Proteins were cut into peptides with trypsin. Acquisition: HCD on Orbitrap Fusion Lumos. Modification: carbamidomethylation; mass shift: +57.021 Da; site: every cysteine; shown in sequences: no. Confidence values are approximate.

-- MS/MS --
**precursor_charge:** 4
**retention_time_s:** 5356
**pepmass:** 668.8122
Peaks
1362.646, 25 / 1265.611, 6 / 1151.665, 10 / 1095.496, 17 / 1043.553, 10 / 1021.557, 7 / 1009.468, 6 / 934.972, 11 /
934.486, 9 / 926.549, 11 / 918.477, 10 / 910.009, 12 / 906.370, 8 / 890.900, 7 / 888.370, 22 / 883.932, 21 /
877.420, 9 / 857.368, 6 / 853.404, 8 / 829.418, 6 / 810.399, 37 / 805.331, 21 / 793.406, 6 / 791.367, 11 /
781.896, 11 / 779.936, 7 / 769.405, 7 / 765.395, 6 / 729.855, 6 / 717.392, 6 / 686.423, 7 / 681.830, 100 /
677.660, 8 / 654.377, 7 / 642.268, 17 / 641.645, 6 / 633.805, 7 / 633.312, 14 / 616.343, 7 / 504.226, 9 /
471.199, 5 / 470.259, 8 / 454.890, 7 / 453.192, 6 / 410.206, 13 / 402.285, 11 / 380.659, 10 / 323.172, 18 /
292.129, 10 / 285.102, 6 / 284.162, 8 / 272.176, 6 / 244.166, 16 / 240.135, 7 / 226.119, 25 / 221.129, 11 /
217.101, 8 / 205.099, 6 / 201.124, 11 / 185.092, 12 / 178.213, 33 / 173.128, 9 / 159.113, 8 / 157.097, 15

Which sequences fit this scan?
M(ox)HSVNGYTFGSLPGLSMCAEDRVK
Est. probability: 99%

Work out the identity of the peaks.
y12^2+ at 681.83, y15^2+ at 810.40, y12 at 1362.65, b8-H2O at 888.37, b7 at 805.33, y16^2+ at 883.93, y9 at 1095.50, b6 at 642.27, y11^2+ at 633.31, y14^2+ at 781.90, y3 at 402.29, internal-SL at 201.12, internal-FGS at 292.13, internal-SL-CO at 173.13, y7 at 877.42, b8 at 906.37, y18^3+ at 677.66, y12^3+ at 454.89, b2 at 285.10, y11 at 1265.61, y13-NH3^2+ at 729.86, y6 at 717.39, internal-FG at 205.10, b4-H2O at 453.19, b4 at 471.20

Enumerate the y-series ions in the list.
y3, y6, y7, y9, y11, y12, y14, y15, y16 and y18.

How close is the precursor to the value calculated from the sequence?
The expected m/z is 668.8121, making the error +0.2 ppm.